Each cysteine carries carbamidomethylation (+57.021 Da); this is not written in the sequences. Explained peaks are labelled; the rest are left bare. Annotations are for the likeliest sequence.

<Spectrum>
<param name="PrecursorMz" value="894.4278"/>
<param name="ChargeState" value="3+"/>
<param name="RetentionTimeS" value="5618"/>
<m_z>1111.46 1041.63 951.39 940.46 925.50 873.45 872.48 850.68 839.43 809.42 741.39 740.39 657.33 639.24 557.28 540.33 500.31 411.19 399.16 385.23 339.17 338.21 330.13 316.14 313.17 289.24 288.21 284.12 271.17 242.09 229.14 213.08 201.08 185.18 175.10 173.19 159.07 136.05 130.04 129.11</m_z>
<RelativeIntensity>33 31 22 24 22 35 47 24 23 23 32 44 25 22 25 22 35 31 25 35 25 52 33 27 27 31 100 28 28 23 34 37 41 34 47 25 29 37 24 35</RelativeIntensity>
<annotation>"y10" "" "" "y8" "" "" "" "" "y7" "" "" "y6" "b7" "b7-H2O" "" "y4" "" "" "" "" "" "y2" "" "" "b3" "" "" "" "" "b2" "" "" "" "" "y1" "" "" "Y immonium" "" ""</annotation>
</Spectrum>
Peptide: LQAGDTAPAFSLPDADGNTVSLSDYR, 90%
Chemical formula: C115H177N31O43 | Intensity explained: 29% | Bond coverage: 10 of 25 | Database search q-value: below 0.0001 | Residues whose order the peaks leave open: L1-Q2, G4-A7, P8-D16, G17-N18, S21-L22, S23-D24

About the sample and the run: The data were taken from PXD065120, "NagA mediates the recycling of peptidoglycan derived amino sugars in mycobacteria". The sample derives from Mycolicibacterium smegmatis. The proteins underwent trypsin digestion. The experiment used Orbitrap Fusion as its mass spectrometer. MS2 resolution: low (0.5 m/z tolerance).